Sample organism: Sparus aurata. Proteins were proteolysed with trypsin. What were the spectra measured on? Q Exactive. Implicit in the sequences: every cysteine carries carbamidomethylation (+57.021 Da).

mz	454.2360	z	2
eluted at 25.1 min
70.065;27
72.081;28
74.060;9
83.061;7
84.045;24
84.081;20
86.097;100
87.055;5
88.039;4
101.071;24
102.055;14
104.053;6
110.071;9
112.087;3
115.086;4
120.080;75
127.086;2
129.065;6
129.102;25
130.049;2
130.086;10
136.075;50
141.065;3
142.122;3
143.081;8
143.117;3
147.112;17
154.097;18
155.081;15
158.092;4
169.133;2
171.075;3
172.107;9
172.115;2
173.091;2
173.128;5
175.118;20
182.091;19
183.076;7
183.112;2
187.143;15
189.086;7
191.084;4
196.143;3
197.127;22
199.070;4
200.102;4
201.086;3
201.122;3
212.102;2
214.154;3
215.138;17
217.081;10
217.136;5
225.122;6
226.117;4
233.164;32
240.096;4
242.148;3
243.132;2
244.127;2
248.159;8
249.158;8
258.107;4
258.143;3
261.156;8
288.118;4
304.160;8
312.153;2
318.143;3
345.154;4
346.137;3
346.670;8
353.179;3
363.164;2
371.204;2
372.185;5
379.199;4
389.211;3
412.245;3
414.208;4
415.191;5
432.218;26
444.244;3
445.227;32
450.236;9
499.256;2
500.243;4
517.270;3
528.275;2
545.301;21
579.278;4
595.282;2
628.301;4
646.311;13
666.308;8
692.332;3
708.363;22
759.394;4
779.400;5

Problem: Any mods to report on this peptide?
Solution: None.

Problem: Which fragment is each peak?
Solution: {"imm(E-H2O)": 84.045, "imm(L/I)": 86.097, "a1": 101.071, "imm(E)": 102.055, "imm(R-NH3)": 112.087, "imm(Y)": 136.075, "y1-NH3": 158.092, "a2": 172.107, "y1": 175.118, "b2-H2O": 182.091, "b2-NH3": 183.076, "b2": 200.102, "y2": 304.160, "b3-H2O": 345.154, "b3-NH3": 346.137, "b3": 363.164, "y3-H2O": 414.208, "y3-NH3": 415.191, "y3": 432.218, "p-H2O^2": 445.227, "y4-NH3": 528.275, "y4": 545.301, "y5": 708.363, "y6": 779.400}

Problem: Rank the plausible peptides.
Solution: QAYLQER - 99%

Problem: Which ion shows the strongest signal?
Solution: m/z 86.097 is due to imm(L/I), that is, the immonium ion of leucine or isoleucine.

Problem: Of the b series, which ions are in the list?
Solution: b2 and b3.

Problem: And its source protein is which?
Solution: Fatty acid synthase (FASN, A0A671VFH0), residues 1730 to 1736; the same sequence is also encoded elsewhere (other genes: 1).